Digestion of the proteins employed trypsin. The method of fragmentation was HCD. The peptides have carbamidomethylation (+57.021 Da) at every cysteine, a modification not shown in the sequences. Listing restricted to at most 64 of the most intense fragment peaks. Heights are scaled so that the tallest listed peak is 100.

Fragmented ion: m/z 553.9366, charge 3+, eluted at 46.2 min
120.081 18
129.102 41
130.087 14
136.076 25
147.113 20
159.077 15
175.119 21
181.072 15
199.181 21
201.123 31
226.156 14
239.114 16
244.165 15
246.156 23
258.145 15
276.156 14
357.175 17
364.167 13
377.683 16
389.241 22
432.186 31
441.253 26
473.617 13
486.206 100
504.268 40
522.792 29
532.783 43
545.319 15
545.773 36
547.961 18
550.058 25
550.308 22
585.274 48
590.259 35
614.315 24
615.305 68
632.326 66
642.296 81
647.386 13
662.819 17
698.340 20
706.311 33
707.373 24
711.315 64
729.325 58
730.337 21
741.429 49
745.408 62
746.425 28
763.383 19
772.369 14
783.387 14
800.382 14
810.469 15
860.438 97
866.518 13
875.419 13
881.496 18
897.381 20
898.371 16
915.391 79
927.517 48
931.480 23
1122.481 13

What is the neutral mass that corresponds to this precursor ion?
1658.788 Da. Working: subtract the proton mass 1.00728 from the m/z, then multiply by 3.

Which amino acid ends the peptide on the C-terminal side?
Lysine, written K.

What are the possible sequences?
[Carbamyl]-GGRGDVGSADIQDLEK (99%)

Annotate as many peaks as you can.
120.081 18 ?
129.102 41 y1-H2O
130.087 14 y1-NH3
136.076 25 ?
147.113 20 y1
159.077 15 internal SA
175.119 21 ?
181.072 15 ?
199.181 21 ?
201.123 31 ?
226.156 14 ?
239.114 16 ?
244.165 15 ?
246.156 23 ?
258.145 15 y2-H2O
276.156 14 y2
357.175 17 internal DIQ
364.167 13 ?
377.683 16 ?
389.241 22 y3
432.186 31 ?
441.253 26 ?
473.617 13 ?
486.206 100 b5
504.268 40 y4
522.792 29 ?
532.783 43 ?
545.319 15 ?
545.773 36 ?
547.961 18 ?
550.058 25 ?
550.308 22 ?
585.274 48 b6
590.259 35 ?
614.315 24 y5-H2O
615.305 68 y5-NH3
632.326 66 y5
642.296 81 b7
647.386 13 ?
662.819 17 ?
698.340 20 ?
706.311 33 ?
707.373 24 ?
711.315 64 b8-H2O
729.325 58 b8
730.337 21 ?
741.429 49 ?
745.408 62 y6
746.425 28 ?
763.383 19 ?
772.369 14 ?
783.387 14 ?
800.382 14 ?
810.469 15 ?
860.438 97 y7
866.518 13 ?
875.419 13 ?
881.496 18 ?
897.381 20 b10-H2O
898.371 16 b10-NH3
915.391 79 b10
927.517 48 ?
931.480 23 y8
1122.481 13 ?